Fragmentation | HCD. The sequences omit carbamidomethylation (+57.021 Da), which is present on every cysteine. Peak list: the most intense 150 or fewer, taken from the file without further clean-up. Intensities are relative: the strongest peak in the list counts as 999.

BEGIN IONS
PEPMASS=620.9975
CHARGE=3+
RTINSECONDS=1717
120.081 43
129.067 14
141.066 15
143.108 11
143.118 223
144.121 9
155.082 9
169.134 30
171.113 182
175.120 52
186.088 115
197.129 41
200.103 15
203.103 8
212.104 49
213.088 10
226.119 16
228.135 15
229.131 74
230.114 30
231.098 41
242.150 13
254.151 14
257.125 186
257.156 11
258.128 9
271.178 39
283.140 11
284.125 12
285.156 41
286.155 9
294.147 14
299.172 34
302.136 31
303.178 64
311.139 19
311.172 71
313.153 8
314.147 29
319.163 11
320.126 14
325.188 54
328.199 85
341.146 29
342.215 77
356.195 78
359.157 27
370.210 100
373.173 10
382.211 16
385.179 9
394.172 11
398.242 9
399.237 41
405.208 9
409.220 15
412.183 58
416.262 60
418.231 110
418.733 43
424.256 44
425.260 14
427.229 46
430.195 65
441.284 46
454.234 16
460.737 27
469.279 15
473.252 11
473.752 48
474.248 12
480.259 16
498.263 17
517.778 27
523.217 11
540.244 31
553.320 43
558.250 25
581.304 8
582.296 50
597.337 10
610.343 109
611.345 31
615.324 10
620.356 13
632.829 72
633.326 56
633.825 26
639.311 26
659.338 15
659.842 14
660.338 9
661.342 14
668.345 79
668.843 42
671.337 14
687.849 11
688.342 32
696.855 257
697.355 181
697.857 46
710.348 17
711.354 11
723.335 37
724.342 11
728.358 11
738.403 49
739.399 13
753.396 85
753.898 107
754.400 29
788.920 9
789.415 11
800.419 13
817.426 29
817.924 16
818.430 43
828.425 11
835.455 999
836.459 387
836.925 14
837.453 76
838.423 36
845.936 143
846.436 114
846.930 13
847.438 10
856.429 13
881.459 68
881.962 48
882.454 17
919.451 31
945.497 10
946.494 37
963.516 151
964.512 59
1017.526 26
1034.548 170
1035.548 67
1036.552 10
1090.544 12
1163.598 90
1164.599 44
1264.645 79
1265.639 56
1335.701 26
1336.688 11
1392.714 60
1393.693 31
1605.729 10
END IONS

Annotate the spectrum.
175.120: y(1) +R | 303.178: y(2) +Q | 416.262: y(3) +L | 553.320: y(4) +H | 610.343: y(5) +G | 738.403: y(6) +Q | 835.455: y(7) +P | 418.231: y(7)++ | 963.516: y(8) +Q | 1034.548: y(9) +A | 517.778: y(9)++ | 1163.598: y(10) +E | 582.296: y(10)++ | 1264.645: y(11) +T | 632.829: y(11)++ | 668.345: y(12)++ +A | 1392.714: y(13) +G | 696.855: y(13)++ | 753.396: y(14)++ +L | 788.920: y(15)++ +A | 817.426: y(16)++ +G | 845.936: y(17)++ +G | 881.459: y(18)++ +A | 171.113: b(2) +VA | 228.135: b(3) +G | 285.156: b(4) +G | 356.195: b(5) +A | 469.279: b(6) +L | 597.337: b(8) +GA | 286.155: y(2)-NH3 | 399.237: y(3)-NH3 | 818.430: y(7)-NH3 | 946.494: y(8)-NH3 | 473.752: y(8)-NH3++ | 1017.526: y(9)-NH3 | 659.338: y(12)-H2O++ | 687.849: y(13)-H2O++ | 688.342: y(13)-NH3++ | 836.925: y(17)-H2O++ | 143.118: a(2) | 328.199: a(5) | 441.284: a(6) | 615.324: parent-NH3+++ | 129.067: int(AG) | 186.088: int(QG) | 200.103: int(AQ) | 203.103: int(TE-CO) | 212.104: int(GAT-H2O) | 213.088: int(TE-H2O) | 226.119: int(QP) | 230.114: int(GAT) | 231.098: int(TE) | 242.150: int(LQ) | 257.125: int(AGGA) | 283.140: int(PQG) | 284.125: int(ATE-H2O) | 299.172: int(GGAL) | 302.136: int(ATE) | 359.157: int(GATE) | 373.173: int(ATEA) | 430.195: int(TEAQ) | 661.342: int(PQGHLQ) | 144.121: a(2) isotope | 258.128: int(AGGA) isotope | 418.733: y(7)++ isotope | 611.345: y(5) isotope | 633.326: y(11)++ isotope | 633.825: y(11)++ 2nd isotope | 659.842: y(12)-H2O++ isotope | 660.338: y(12)-H2O++ 2nd isotope | 668.843: y(12)++ isotope | 697.355: y(13)++ isotope | 697.857: y(13)++ 2nd isotope | 753.898: y(14)++ isotope | 754.400: y(14)++ 2nd isotope | 789.415: y(15)++ isotope | 817.924: y(16)++ isotope | 836.459: y(7) isotope | 846.436: y(17)++ isotope | 881.962: y(18)++ isotope | 964.512: y(8) isotope | 1035.548: y(9) isotope | 1036.552: y(9) 2nd isotope | 1164.599: y(10) isotope | 1265.639: y(11) isotope

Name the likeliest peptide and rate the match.
1. VAGGALGATEAQPQGHLQR - 99%

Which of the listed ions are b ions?
b2, b3, b4, b5, b6 and b8.

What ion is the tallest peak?
At m/z 835.455: y(7), corresponding to the last 7 residues (PQGHLQR), charge 1+.

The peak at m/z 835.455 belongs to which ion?
The peak at m/z 835.455 is the ion y(7), which here means the last 7 residues (PQGHLQR), charge 1+.